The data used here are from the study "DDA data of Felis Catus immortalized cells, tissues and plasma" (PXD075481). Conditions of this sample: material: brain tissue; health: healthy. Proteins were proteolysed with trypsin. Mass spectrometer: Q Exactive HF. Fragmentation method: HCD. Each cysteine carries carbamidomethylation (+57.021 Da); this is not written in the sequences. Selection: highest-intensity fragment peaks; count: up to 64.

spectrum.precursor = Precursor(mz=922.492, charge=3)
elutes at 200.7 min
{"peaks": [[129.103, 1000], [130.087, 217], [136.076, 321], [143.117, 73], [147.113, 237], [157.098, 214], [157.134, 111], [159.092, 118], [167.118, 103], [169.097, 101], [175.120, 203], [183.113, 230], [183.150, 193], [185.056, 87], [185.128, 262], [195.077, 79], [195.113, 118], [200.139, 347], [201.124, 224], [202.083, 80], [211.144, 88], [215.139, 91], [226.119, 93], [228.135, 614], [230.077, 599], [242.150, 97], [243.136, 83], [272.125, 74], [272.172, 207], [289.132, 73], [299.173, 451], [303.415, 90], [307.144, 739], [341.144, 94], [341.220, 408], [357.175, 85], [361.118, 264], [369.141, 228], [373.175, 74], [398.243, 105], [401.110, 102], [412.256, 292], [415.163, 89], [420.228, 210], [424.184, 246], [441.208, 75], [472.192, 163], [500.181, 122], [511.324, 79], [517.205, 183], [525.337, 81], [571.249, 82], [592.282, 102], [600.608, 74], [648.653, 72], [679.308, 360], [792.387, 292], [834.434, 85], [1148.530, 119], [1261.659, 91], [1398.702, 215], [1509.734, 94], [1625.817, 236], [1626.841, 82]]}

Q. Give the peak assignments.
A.
147.113 y1 +K
307.144 y2 +C
420.228 y3 +I
592.282 y5 +GD
679.308 y6 +S
792.387 y7 +L
1261.659 y11
1398.702 y12 +H
1625.817 y14 +VQ
157.098 b2 +GV
272.125 b3 +D
517.205 b5 +NM
130.087 y1-NH3
289.132 y2-H2O
1509.734 y13-NH3
369.141 b4-NH3
500.181 b5-NH3
129.103 a2
299.173 AIN internal
341.220 INL internal
357.175 IQD internal
361.118 DNM internal
373.175 LSGD internal
398.243 VAIN internal
412.256 AINL internal

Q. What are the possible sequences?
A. GVDNMVAINLIVQHIQDILSGDICK
Confidence: confident

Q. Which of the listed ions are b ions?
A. b2, b3 and b5.